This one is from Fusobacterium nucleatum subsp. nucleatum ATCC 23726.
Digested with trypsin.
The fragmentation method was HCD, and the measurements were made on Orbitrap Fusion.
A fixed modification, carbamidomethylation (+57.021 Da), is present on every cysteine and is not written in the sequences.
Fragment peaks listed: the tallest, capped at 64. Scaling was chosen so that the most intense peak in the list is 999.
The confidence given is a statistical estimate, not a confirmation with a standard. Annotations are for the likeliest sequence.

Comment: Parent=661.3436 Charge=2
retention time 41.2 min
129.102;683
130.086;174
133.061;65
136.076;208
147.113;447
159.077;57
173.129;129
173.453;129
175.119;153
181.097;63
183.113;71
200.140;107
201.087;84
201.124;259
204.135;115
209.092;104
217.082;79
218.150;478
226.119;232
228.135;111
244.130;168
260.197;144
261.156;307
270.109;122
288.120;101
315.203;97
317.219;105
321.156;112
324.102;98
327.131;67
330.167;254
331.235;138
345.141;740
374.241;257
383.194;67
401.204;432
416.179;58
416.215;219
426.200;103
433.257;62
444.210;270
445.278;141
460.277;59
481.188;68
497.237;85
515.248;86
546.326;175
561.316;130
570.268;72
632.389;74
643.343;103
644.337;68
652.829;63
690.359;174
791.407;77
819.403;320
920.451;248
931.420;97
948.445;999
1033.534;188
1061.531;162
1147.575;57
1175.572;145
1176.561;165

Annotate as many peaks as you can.
y1 (147.113), y2 (261.156), y3 (374.241), b3 (433.257), b4 (561.316), b5 (690.359), b6 (819.403), b7 (948.445), b8 (1061.531), b9 (1175.572), y1-H2O (129.102), y1-NH3 (130.086), y2-NH3 (244.130), y9-H2O (1147.575), b7-NH3 (931.420), a6 (791.407), a7 (920.451), a8 (1033.534), parent-NH3++ (652.829), imm(Y) (136.076)

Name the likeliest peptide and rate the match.
RLYQEEEINK 99%